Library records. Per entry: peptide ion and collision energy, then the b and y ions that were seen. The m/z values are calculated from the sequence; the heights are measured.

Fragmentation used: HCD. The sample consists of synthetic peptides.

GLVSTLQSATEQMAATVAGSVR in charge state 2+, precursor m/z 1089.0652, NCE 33
171.113 | 16 b2; 175.119 | 19 y1; 270.181 | 21 b3; 274.187 | 6 y2
357.213 | 8 b4; 361.219 | 5 y3; 418.241 | 27 y4; 458.261 | 7 b5
489.278 | 47 y5; 571.345 | 7 b6; 588.346 | 20 y6; 689.394 | 31 y7
699.404 | 2 b7; 760.431 | 35 y8; 786.436 | 2 b8; 831.468 | 45 y9
857.473 | 1 b9; 962.509 | 37 y10; 1087.563 | 1 b11; 1090.567 | 47 y11
1215.622 | 1 b12; 1219.610 | 40 y12; 1320.658 | 76 y13; 1346.662 | 1 b13
1391.695 | 54 y14; 1478.727 | 100 y15; 1589.784 | 27 b16; 1606.785 | 58 y16
1719.869 | 17 y17; 1820.917 | 6 y18; 1907.949 | 6 y19

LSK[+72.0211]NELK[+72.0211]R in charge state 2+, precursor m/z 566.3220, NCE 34
175.119 | 29 y1; 201.123 | 13 b2; 258.145 | 1 b4^2; 375.235 | 16 y2
379.208 | 1 b6^2; 401.239 | 3 b3; 466.264 | 12 y6^2; 488.319 | 24 y3
509.780 | 6 y7^2; 515.282 | 1 b4; 617.362 | 29 y4; 644.325 | 2 b5
731.405 | 100 y5; 757.409 | 1 b6; 931.521 | 48 y6; 1018.553 | 58 y7

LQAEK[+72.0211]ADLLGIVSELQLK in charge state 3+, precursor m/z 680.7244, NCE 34
147.113 | 71 y1; 242.150 | 54 b2; 260.197 | 30 y2; 501.340 | 22 y4
630.382 | 100 y5; 642.346 | 18 b5; 664.395 | 20 y12^2; 717.414 | 74 y6
816.483 | 95 y7; 828.410 | 64 b7; 941.494 | 47 b8; 986.588 | 73 y9